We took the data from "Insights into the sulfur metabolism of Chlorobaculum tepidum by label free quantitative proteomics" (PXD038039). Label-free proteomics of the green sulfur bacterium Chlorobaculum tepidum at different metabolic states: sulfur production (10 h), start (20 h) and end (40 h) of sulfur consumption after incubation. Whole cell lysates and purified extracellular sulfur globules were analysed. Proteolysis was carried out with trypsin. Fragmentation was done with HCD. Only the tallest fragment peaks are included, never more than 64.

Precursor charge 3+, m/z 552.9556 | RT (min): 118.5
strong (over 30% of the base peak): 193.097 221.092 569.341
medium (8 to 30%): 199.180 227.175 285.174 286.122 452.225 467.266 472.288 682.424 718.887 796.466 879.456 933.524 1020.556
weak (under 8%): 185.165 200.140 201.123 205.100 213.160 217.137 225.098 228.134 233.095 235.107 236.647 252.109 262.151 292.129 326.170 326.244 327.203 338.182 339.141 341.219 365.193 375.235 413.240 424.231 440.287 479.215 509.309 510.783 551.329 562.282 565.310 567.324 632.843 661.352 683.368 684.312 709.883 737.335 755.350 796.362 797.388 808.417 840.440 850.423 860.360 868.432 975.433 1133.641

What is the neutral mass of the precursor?
1655.845 Da = 3 × (m/z − 1.00728).

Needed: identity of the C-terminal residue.
R = arginine.

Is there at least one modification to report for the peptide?
No modifications to list.

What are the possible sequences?
GYATMISHNIPPLSR
Posterior probability: 99%

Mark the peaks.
{"193.097": "a2", "201.123": "int. IS", "205.100": "int. TM-CO", "221.092": "b2", "225.098": "int. SH", "228.134": "y4-NH3++", "233.095": "int. TM", "235.107": "int. YA", "236.647": "y4++", "252.109": "int. HN", "262.151": "y2", "285.174": "y5++", "292.129": "b3", "338.182": "int. ISH", "339.141": "int. SHN", "365.193": "int. HNI", "375.235": "y3", "452.225": "int. ISHN", "467.266": "y8++", "472.288": "y4", "479.215": "b9-H2O++", "510.783": "y9++", "551.329": "y5-H2O", "567.324": "y10++", "569.341": "y5", "632.843": "y11++", "682.424": "y6", "683.368": "y12++", "709.883": "y13-H2O++", "718.887": "y13++", "796.466": "y7", "933.524": "y8", "975.433": "b9", "1020.556": "y9", "1133.641": "y10"}
Likely co-fragmented peptide: LLAFVGSVDGK, charge 2, m/z 553.32; its peaks: b2 227.175, y6 562.282, y7 661.352, y8 808.417, y9 879.456